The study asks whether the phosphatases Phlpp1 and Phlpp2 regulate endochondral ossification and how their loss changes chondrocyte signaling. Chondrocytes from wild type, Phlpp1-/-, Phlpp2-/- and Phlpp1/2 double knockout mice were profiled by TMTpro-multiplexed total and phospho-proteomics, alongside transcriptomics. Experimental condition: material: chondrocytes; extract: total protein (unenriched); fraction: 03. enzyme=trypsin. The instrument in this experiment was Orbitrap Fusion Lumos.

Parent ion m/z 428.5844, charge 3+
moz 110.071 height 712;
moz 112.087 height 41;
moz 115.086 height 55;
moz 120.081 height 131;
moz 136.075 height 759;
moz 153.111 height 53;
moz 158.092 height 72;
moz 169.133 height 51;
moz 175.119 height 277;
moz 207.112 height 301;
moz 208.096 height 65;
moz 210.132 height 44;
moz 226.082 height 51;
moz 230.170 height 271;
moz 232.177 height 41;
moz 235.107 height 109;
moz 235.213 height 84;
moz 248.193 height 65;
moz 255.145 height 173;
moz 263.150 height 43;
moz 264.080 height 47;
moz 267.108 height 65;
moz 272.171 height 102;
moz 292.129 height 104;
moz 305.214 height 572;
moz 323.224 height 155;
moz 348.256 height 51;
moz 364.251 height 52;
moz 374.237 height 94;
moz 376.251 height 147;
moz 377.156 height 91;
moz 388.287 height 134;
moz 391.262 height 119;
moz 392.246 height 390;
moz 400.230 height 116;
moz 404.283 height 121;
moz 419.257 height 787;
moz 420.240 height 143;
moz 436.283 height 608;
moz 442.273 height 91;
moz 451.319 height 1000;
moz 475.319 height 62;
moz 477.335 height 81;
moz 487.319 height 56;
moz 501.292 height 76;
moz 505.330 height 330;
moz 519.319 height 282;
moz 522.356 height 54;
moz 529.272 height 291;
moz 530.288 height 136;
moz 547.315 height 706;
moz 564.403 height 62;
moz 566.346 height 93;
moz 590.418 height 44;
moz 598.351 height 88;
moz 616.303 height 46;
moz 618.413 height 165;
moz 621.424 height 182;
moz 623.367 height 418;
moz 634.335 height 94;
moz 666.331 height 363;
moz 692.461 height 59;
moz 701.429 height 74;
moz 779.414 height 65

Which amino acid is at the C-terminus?
Arginine, R.

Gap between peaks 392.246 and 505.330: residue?
Peak-to-peak difference 113.084; matches leucine or isoleucine (L/I), residue mass 113.084.

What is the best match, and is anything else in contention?
[TMTpro]-SLLHEQPR 99%

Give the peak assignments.
110.071 → imm. H
305.214 → tag ion
392.246 → b1+
666.331 → y5+
505.330 → b2+
529.272 → y4+
175.119 → y1+
255.145 → y2-NH3+
618.413 → b3+
400.230 → y3+
272.171 → y2+
477.335 → a2+
158.092 → y1-NH3+
779.414 → y6+
487.319 → b2-H2O+
364.251 → a1+
590.418 → a3+
112.087 → imm. R-NH3

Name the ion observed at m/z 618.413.
At m/z 618.413 the ion is b3+, which denotes the first 3 residues (SLL), charge 1+.

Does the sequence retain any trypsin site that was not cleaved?
Missed cleavages: none.

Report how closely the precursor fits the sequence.
Error -0.4 ppm vs. calculated m/z 428.5846.